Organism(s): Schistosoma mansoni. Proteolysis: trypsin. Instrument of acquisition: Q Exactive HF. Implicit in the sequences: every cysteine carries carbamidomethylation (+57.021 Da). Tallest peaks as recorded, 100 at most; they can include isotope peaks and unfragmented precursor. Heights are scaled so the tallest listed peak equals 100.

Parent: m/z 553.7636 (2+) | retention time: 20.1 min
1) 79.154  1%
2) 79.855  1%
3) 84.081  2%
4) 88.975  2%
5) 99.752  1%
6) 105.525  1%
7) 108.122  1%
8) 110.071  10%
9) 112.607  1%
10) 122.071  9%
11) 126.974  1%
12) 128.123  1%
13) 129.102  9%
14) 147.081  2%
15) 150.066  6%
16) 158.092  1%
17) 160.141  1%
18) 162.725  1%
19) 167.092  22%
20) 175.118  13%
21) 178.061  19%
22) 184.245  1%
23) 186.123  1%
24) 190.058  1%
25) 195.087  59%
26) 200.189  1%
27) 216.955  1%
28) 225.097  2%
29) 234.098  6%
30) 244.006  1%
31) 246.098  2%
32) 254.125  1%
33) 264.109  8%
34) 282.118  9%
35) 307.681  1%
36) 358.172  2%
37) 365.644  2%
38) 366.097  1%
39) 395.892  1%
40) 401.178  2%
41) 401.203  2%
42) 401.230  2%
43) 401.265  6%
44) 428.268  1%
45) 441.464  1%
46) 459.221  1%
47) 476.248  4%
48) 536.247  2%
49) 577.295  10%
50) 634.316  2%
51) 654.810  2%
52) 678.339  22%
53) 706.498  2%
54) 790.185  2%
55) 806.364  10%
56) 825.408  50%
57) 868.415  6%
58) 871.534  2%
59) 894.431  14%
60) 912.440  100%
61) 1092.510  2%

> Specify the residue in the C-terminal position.
That is arginine (R).

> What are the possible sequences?
GHSFTTTAER
Conf.: very high, 99%
Runners-up: -

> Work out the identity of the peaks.
y1 = 175.118, y4 = 476.248, y5 = 577.295, y6 = 678.339, y7 = 825.408, y8 = 912.440, b2 = 195.087, b3 = 282.118, y1-NH3 = 158.092, y3-NH3 = 358.172, y4-NH3 = 459.221, y8-H2O = 894.431, b3-H2O = 264.109, a2 = 167.092, a3 = 254.125, HS internal = 225.097, immonium H = 110.071